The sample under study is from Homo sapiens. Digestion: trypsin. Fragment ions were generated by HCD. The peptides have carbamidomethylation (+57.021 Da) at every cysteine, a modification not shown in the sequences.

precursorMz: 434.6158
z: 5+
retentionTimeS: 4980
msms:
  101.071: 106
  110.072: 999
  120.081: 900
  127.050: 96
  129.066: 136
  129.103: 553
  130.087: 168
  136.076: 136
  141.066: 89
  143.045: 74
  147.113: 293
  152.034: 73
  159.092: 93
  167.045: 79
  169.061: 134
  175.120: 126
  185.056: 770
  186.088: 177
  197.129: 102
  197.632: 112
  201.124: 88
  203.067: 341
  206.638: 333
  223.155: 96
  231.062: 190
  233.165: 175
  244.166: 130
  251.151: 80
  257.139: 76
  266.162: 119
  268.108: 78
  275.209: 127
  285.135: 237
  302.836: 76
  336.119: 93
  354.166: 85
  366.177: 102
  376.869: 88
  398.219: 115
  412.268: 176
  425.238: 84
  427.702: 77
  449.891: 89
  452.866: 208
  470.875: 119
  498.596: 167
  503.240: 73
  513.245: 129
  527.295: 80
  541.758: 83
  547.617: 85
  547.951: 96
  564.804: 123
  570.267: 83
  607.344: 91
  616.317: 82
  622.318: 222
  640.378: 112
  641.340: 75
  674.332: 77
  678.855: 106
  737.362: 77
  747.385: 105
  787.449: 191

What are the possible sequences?
DDGQLFHIDFGHFLDHKK
ID confidence: 0.99

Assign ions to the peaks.
y1 = 147.113; y2 = 275.209; y3 = 412.268; y3^2+ = 206.638; y4 = 527.295; y5 = 640.378; y6 = 787.449; y9^2+ = 564.804; y9^3+ = 376.869; y10^2+ = 622.318; y11^2+ = 678.855; y12^2+ = 747.385; y12^3+ = 498.596; y13^3+ = 547.617; b2 = 231.062; y1-H2O = 129.103; y1-NH3 = 130.087; a2 = 203.067; int. GQ = 186.088; int. HI-CO = 223.155; int. HI = 251.151; int. FH-CO = 257.139; int. HK = 266.162; int. FH = 285.135; int. HID = 366.177; int. LFH = 398.219; int. FHID = 513.245; imm. Q = 101.071; imm. H = 110.072; imm. F = 120.081; y13^3+ M+1 = 547.951